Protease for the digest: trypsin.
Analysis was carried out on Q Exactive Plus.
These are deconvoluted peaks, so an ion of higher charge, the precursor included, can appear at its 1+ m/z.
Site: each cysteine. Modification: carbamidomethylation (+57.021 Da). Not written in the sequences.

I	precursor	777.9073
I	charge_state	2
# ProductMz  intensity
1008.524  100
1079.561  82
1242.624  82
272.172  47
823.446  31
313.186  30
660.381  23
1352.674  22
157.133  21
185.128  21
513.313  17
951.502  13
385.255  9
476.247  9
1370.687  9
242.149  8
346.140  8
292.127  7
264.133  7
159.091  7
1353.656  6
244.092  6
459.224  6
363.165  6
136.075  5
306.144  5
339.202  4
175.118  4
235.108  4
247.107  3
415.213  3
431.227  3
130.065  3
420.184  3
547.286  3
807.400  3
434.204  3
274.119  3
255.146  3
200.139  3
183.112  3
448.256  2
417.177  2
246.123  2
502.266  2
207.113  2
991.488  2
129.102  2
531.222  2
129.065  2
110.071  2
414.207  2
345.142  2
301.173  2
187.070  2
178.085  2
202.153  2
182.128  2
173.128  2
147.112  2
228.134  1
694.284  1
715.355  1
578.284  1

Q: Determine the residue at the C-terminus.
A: Arginine, i.e. R.

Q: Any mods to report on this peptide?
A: No, nothing to report.

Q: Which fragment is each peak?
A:
* 175.118 = y1 +R
* 272.172 = y2 +P
* 385.255 = y3 +I
* 513.313 = y5 +GA
* 660.381 = y6 +F
* 823.446 = y7 +Y
* 951.502 = y8 +Q
* 1008.524 = y9 +G
* 1079.561 = y10 +A
* 1242.624 = y11 +Y
* 1370.687 = y12 +Q
* 185.128 = b2 +AL
* 313.186 = b3 +Q
* 476.247 = b4 +Y
* 547.286 = b5 +A
* 255.146 = y2-17
* 1353.656 = y12-17
* 459.224 = b4-17
* 157.133 = a2
* 448.256 = a4
* 129.065 = int. AG
* 207.113 = int. YA-28
* 235.108 = int. YA
* 242.149 = int. LQ
* 264.133 = int. QY-28
* 292.127 = int. QY
* 339.202 = int. GAIP
* 363.165 = int. QYA
* 420.184 = int. QYAG
* 136.075 = imm Y

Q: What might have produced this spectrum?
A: ALQYAGQYFGAIPR
Conf.: near certain
Not ruled out: -

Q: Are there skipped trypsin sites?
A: Zero missed sites.

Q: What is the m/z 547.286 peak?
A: At m/z 547.286: b5, corresponding to the first 5 residues (ALQYA), charge 1+.

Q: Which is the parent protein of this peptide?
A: Zinc protease (SAMN05444388_1068, A0A1M5PRW3), residues 247 to 260.

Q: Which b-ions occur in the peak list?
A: b2, b3, b4 and b5.